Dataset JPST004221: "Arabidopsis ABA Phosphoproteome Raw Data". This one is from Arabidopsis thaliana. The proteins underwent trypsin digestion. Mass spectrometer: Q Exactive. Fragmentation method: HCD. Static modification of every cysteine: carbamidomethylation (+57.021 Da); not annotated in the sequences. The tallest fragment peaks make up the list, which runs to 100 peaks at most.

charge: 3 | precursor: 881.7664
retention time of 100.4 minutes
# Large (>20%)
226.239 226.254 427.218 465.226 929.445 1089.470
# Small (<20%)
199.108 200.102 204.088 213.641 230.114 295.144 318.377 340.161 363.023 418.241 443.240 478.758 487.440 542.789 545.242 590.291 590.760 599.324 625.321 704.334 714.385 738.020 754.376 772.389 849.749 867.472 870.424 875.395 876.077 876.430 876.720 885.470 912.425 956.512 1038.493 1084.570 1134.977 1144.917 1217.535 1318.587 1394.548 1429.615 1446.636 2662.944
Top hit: PTIDPTFLAQLQTQCPQNGDGSVR
ID confidence: 99%
Modifications: only the fixed ones | Molecular formula: C112H179N33O39S | Theoretical neutral mass: 2642.2759 Da | Precursor mass error: +0.6 ppm | Share of listed intensity explained: 51% | Cleavages seen: 15 of 23 | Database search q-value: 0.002 | Precursor neutral mass: 2642.277 Da | Peptide ends: one end was not made by the enzyme
What each peak is: y9+ at 929.445, y10+ at 1089.470, y9++ at 465.226, b4+ at 427.218, y12+ at 1318.587, b8+ at 885.470, y10++ at 545.242, y6+ at 590.291, b10+ at 1084.570, b7+ at 772.389, y4+ at 418.241, y7+ at 704.334, b6+ at 625.321, internal QT at 230.114, y13-NH3+ at 1429.615, y11+ at 1217.535, y13+ at 1446.636, y9-NH3+ at 912.425, b9+ at 956.512, internal AQ at 200.102, internal PQN at 340.161, b7-H2O+ at 754.376, b2+ at 199.108